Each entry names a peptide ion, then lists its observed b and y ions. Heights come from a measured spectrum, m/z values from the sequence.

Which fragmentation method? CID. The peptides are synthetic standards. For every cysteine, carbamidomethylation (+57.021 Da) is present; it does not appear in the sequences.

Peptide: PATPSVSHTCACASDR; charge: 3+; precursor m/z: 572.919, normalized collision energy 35
169.10 <3> b2, 175.12 <1> y1, 270.14 <11> b3, 439.72 <1> b9++, 448.22 <3> y4
470.68 <4> y8++, 519.74 <3> b10++, 539.21 <3> y9++, 553.30 <1> b6, 555.26 <16> b11++
582.73 <3> y10++, 608.25 <3> y5, 632.26 <3> y11++, 675.78 <8> y12++, 679.28 <4> y6
724.31 <100> y13++, 771.82 <3> b15++, 774.83 <62> y14++, 777.39 <1> b8, 810.35 <14> y15++
839.31 <3> y7, 940.36 <3> y8

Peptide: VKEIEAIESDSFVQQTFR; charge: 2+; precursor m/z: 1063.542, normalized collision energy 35
322.19 <2> y2, 357.21 <4> b3, 423.24 <8> y3, 470.30 <7> b4, 500.27 <2> b9++
551.29 <14> y4, 557.78 <1> b10++, 599.34 <15> b5, 601.30 <3> b11++, 670.38 <17> b6
672.31 <2> y11++, 674.84 <2> b12++, 679.35 <38> y5, 728.86 <2> y12++, 764.38 <1> y13++
778.42 <27> y6, 783.46 <38> b7, 828.90 <1> y14++, 885.44 <2> y15++, 902.95 <16> b16++
912.50 <32> b8, 925.49 <22> y7, 949.96 <2> y16++, 976.49 <3> b17++, 999.54 <25> b9
1012.52 <56> y8, 1014.01 <31> y17++, 1114.56 <27> b10, 1127.55 <32> y9, 1201.59 <8> b11
1214.58 <75> y10, 1343.62 <100> y11, 1348.66 <12> b12, 1447.73 <25> b13, 1456.71 <36> y12
1527.74 <38> y13, 1575.79 <12> b14, 1656.79 <20> y14, 1703.85 <7> b15, 1769.87 <9> y15
1804.90 <3> b16, 1898.91 <3> y16, 1951.96 <3> b17

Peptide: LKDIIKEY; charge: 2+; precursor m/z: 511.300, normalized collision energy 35
182.08 <8> y1, 242.19 <26> b2, 311.12 <3> y2, 356.24 <1> b6++, 357.21 <15> b3
420.76 <24> b7++, 439.22 <25> y3, 454.76 <26> y7++, 470.30 <16> b4, 552.30 <20> y4
583.38 <18> b5, 665.39 <19> y5, 711.48 <13> b6, 780.41 <100> y6, 840.52 <10> b7
908.51 <3> y7

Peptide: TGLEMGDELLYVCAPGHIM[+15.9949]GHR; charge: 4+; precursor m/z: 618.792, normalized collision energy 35
369.20 <1> y3, 383.69 <2> y6++, 384.51 <7> y10+++, 401.20 <3> b4, 412.20 <3> y7++
417.53 <38> y11+++, 460.73 <19> y8++, 471.89 <55> y12+++, 496.25 <33> y9++, 509.58 <12> y13+++
516.23 <3> y4, 532.24 <4> b5, 547.28 <3> y14+++, 576.26 <100> y10++, 589.27 <2> b6
590.29 <7> y15+++, 625.80 <32> y11++, 629.32 <1> y5, 647.64 <3> y17+++, 691.32 <7> y18+++
704.29 <2> b7, 707.33 <92> y12++, 734.34 <6> y19+++, 763.87 <14> y13++, 766.38 <1> y6
772.03 <3> y20+++, 791.04 <3> y21+++, 820.41 <3> y14++, 823.40 <3> y7, 833.33 <8> b8
920.45 <4> y8, 946.42 <27> b9, 1059.50 <40> b10, 1222.57 <20> b11, 1321.63 <2> b12

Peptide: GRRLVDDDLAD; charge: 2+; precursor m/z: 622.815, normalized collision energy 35
291.70 <1> b5++, 349.21 <49> b6++, 370.23 <5> b3, 406.72 <69> b7++, 433.19 <1> y4
464.24 <100> b8++, 483.32 <1> b4, 520.78 <14> b9++, 548.22 <3> y5, 556.30 <36> b10++
582.38 <3> b5, 594.30 <7> y10++, 697.41 <8> b6, 812.44 <2> b7, 927.46 <1> b8
1031.50 <1> y9

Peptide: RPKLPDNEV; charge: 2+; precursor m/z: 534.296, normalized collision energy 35
247.13 <14> y2, 248.17 <8> b4++, 254.16 <20> b2, 354.21 <4> b6++, 361.17 <5> y3
382.26 <2> b3, 407.72 <4> y7++, 411.24 <9> b7++, 456.25 <33> y8++, 475.76 <100> b8++
476.20 <43> y4, 495.34 <29> b4, 573.25 <17> y5, 592.39 <4> b5, 707.42 <13> b6
814.43 <7> y7, 821.46 <19> b7, 911.48 <4> y8, 950.51 <5> b8

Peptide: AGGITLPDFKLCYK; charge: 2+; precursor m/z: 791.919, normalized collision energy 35
299.17 <1> b4, 310.18 <2> y2, 400.22 <4> b5, 470.21 <4> y3, 513.30 <7> b6
535.77 <8> y8++, 583.29 <5> y4, 592.31 <2> y9++, 642.84 <9> y10++, 699.38 <2> y11++
711.39 <3> y5, 725.38 <2> b8, 727.89 <5> y12++, 756.40 <2> y13++, 858.45 <9> y6
973.48 <2> y7, 1070.53 <100> y8, 1113.63 <3> b11, 1183.62 <11> y9, 1273.66 <3> b12
1284.67 <11> y10, 1436.72 <2> b13